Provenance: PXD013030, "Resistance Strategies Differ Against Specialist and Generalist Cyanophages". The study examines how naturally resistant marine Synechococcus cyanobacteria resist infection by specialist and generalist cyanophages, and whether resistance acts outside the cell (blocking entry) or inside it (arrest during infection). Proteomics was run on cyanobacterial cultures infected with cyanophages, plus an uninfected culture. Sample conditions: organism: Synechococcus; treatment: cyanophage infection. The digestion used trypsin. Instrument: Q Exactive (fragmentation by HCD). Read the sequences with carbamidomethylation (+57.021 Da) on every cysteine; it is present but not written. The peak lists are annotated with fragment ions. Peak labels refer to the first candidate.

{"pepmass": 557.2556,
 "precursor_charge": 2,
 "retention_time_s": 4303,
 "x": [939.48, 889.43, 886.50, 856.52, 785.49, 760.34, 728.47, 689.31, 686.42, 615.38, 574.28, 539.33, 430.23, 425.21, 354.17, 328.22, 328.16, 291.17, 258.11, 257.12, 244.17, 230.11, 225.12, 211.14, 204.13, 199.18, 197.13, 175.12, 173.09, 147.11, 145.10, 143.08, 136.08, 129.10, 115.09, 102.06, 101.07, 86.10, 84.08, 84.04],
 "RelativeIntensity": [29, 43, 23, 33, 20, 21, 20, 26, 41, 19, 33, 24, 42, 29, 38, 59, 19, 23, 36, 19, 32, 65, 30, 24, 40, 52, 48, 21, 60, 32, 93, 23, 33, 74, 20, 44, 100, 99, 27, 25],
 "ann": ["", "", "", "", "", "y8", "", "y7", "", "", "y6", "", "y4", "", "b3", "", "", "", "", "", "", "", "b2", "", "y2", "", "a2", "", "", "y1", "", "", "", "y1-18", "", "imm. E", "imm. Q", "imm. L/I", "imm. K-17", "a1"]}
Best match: (pyro)-QLEADGSPEGK, 99%
Modifications: cyclisation to pyroglutamate on the N-terminus | Elemental formula: C46H72N12O20 | Precursor mass error: -1.7 ppm | Intensity explained: 44% | Backbone bonds with an ion: 7 of 10 | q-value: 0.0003 | Precursor neutral mass: 1112.497 Da